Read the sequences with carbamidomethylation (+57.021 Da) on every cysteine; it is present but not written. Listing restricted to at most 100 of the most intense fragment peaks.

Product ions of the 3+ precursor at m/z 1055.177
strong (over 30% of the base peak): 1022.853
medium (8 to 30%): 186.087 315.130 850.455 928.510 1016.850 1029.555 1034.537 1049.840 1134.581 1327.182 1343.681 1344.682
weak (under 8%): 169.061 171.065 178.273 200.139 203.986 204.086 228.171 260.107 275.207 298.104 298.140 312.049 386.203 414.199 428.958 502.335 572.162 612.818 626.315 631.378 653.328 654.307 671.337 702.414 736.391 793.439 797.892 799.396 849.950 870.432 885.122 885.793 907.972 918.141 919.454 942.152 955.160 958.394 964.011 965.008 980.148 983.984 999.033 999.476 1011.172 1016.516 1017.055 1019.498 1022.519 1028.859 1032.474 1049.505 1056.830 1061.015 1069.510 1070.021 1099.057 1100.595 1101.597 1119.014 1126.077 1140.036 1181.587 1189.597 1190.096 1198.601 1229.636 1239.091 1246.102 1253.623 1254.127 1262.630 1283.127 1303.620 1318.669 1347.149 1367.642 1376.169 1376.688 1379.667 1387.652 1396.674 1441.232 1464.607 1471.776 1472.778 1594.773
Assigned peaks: 275.21 is y2+, 502.34 is y4+, 631.38 is y5+, 702.41 is y6+, 928.51 is y8+, 1029.56 is y9+, 1100.60 is y10+, 1229.64 is y11+, 1343.68 is y12+, 1471.78 is y13+, 736.39 is y13++, 849.95 is y15++, 964.01 is y17++, 186.09 is b2+, 315.13 is b3+, 414.20 is b4+, 671.34 is b6+, 799.40 is b7+, 870.43 is b8+, 999.48 is b9+, 1032.47 is b18++, 1262.63 is y23-H3PO4++, 169.06 is b2-NH3+, 298.10 is b3-NH3+, 653.33 is b6-H2O+, 654.31 is b6-NH3+, 1367.64 is b13-H3PO4+, 1594.77 is b15-H3PO4+, 797.89 is b15-H3PO4++, 386.20 is a4+, 1022.52 is parent-H3PO4+++, 1049.51 is parent-NH3+++, 298.14 is internal-PEA, 850.46 is y15++ M+1, 1049.84 is parent-NH3+++ M+1, 1101.60 is y10+ M+1, 1344.68 is y12+ M+1, 1472.78 is y13+ M+1
Peptide call: GQEVKEQAEAS[+79.9663]IDNLKNEATPEAEQVKK (almost certain, 99%)
Monoisotopic mass: 3162.5082 Da; Bonds covered: 19 of 27; Order not shown by the fragments: G1-Q2, K5-E6, A10-S11, I12-D13, N14-L15, P21-E22, Q25-V26

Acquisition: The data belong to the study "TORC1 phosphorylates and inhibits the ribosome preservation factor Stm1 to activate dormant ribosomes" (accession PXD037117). Organisms in this study: Saccharomyces cerevisiae and Homo sapiens. Recorded for this sample: extract: phosphopeptides (Fe(III)-IMAC enrichment). Note that the instrument was Orbitrap Fusion Lumos.